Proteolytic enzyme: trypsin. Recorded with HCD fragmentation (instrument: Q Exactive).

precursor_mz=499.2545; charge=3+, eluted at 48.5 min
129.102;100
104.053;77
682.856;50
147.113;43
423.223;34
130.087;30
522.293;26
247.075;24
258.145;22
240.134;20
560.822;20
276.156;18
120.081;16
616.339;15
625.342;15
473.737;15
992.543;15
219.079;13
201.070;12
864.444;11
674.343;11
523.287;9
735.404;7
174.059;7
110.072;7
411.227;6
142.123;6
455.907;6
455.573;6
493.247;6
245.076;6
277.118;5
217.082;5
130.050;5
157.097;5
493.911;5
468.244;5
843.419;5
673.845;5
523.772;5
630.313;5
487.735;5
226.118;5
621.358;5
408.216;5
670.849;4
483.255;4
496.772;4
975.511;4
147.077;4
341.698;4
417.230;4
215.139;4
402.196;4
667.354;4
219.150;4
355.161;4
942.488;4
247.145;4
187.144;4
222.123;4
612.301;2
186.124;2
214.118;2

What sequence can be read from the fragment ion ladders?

A precursor at m/z 499.2545 with charge 3+ means a neutral mass of 1494.742 Da.

y ladder, read from the C-terminal end, beginning with water plus a proton (19.018):
y1 147.113: +128.095 = K
y2 276.156: +129.043 = E
y3 423.223: +147.067 = F
y4 522.293: +99.070 = V
y5 621.358: +99.065 = V
y6 735.404: +114.046 = N
y7 864.444: +129.040 = E
y8 992.543: +128.099 = K
Gap from the last y ion to MH+: 503.21 = a gap (residues unknown)

From these steps alone: [503.21 Da]KENVVFEK.

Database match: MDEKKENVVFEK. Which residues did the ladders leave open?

MDEK weighs 503.205, for the gap of 503.21.
The whole peptide comes to 1494.739 Da, against 1494.742 measured.

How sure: 0.99
Marked peaks: 147.113 -> y1 +K | 276.156 -> y2 +E | 423.223 -> y3 +F | 522.293 -> y4 +V | 621.358 -> y5 +V | 735.404 -> y6 +N | 864.444 -> y7 +E | 992.543 -> y8 +K | 496.772 -> y8 2+ | 560.822 -> y9 2+ +K | 625.342 -> y10 2+ +E | 417.230 -> y10 3+ | 682.856 -> y11 2+ +D | 455.573 -> y11 3+ | 247.075 -> b2 +MD | 487.735 -> b8 2+ | 129.102 -> y1-H2O | 130.087 -> y1-NH3 | 258.145 -> y2-H2O | 975.511 -> y8-NH3 | 616.339 -> y10-H2O 2+ | 673.845 -> y11-H2O 2+ | 674.343 -> y11-NH3 2+ | 219.079 -> a2 | 493.247 -> p-H2O 3+ | 186.124 -> internal-NV-CO | 214.118 -> internal-NV | 217.082 -> internal-DE-CO | 219.150 -> internal-VF-CO | 245.076 -> internal-DE | 247.145 -> internal-VF | 277.118 -> internal-FE | 104.053 -> Imm-M | 120.081 -> Imm-F | 455.907 -> y11 3+ iso1